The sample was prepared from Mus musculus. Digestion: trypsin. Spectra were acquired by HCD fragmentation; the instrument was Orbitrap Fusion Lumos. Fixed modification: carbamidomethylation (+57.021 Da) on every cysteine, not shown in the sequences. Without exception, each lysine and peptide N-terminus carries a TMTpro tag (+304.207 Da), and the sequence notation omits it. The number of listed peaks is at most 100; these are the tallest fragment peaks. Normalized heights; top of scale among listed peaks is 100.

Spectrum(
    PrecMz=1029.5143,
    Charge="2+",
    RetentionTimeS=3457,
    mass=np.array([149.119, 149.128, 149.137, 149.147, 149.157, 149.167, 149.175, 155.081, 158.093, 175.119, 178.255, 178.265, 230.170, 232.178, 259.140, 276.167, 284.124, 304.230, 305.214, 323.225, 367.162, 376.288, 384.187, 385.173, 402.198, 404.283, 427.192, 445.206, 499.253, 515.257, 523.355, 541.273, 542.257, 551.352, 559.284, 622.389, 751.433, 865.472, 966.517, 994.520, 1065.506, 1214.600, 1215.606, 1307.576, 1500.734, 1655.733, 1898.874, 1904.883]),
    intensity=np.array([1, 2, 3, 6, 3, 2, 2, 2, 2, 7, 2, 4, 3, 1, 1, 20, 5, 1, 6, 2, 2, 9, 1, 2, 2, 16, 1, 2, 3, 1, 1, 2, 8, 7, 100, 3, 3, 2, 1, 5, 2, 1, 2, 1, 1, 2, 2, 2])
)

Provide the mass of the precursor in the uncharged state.
Taking the proton mass 1.00728 off the m/z and then multiplying by 2 gives 2057.014 Da.

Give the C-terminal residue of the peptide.
It is arginine (R).

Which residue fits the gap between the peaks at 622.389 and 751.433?
Gap 129.044: glutamate (E), residue mass 129.043.

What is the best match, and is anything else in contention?
VFAENEYGIGDPGETR
Reliability: secure
Other possibilities: none close

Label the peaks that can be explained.
175.119 [y1], 276.167 [y2], 559.284 [y5], 1307.576 [y12], 404.283 [b1], 551.352 [b2], 622.389 [b3], 751.433 [b4], 865.472 [b5], 994.520 [b6], 1214.600 [b8], 158.093 [y1-17], 259.140 [y2-17], 445.206 [y4-17], 541.273 [y5-18], 542.257 [y5-17], 376.288 [a1], 523.355 [a2], 966.517 [a6], 155.081 [PG internal], 284.124 [PGE internal], 385.173 [PGET internal], 305.214 [tag ion]

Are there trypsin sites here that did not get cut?
None were missed.

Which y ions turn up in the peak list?
y1, y2, y5 and y12.